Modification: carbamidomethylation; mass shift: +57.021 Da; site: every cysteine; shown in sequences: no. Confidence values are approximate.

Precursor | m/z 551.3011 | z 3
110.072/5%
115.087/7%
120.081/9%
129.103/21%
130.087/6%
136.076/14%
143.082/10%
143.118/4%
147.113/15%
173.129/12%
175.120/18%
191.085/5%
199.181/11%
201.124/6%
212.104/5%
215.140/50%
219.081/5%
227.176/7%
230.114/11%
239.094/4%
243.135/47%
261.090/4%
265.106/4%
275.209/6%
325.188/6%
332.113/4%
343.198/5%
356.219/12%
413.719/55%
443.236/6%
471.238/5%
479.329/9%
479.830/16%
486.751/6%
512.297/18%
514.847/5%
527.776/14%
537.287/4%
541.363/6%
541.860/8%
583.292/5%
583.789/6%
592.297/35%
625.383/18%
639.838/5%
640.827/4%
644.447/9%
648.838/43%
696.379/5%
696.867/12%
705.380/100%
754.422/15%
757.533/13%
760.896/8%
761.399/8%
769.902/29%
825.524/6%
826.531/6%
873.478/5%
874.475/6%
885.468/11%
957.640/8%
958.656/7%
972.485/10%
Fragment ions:
175.12 → y1 +R
413.72 → y6^2
471.24 → y7^2 +D
527.78 → y8^2 +L
592.30 → y9^2 +E
648.84 → y10^2 +L
705.38 → y11^2 +L
769.90 → y12^2 +E
243.14 → b2 +LE
356.22 → b3 +L
583.29 → y9-H2O^2
583.79 → y9-NH3^2
639.84 → y10-H2O^2
696.38 → y11-H2O^2
696.87 → y11-NH3^2
760.90 → y12-H2O^2
215.14 → a2
199.18 → int(LL-CO)
212.10 → int(QT-H2O)
227.18 → int(LL)
230.11 → int(QT)
110.07 → imm H
761.40 → y12-H2O^2 isotope
Sequence: LELLELDHEQTRR
Probability correct: 0.99
Formula: C70H118N22O24; Calculated mass: 1650.8689 Da; Error: +7.6 ppm; Intensity explained: 59%; From protein: Protein bicaudal D homolog 2 (BICD2, Q8TD16); Position in protein: 796-808
Further peaks fit a co-eluting peptide: MSMEISIHR (2+), giving b2 219.08, y4 512.30, y5 625.38, y6 754.42, y7 885.47

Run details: The origin of the sample is Homo sapiens. Cleavage enzyme: trypsin. Fragment ions were generated by HCD.